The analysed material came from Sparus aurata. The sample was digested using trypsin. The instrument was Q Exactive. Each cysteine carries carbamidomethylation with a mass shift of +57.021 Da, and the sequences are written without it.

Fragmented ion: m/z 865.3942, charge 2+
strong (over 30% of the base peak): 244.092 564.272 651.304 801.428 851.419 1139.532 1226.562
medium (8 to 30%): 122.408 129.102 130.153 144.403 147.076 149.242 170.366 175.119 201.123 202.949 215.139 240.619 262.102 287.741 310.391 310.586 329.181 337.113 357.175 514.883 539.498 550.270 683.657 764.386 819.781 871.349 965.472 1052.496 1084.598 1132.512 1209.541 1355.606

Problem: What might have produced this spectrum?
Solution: SSSLESSSNSISSSTNR
Assignment confidence: secure

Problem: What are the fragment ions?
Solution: y6+ 651.304; y12+ 1226.562; y11+ 1139.532; y5+ 564.272; b3-H2O+ 244.092; y8+ 851.419; y10+ 1052.496; y7+ 764.386; int. SL 201.123; y9+ 965.472; b3+ 262.102; y1+ 175.119; y13+ 1355.606; y12-NH3+ 1209.541; b4-H2O+ 357.175; a2+ 147.076

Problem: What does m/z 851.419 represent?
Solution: m/z 851.419 represents y8+, namely the last 8 residues (SISSSTNR), charge 1+.

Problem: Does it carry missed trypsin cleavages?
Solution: None were missed.

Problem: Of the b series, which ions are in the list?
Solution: b3.

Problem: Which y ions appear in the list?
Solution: y1, y5, y6, y7, y8, y9, y10, y11, y12 and y13.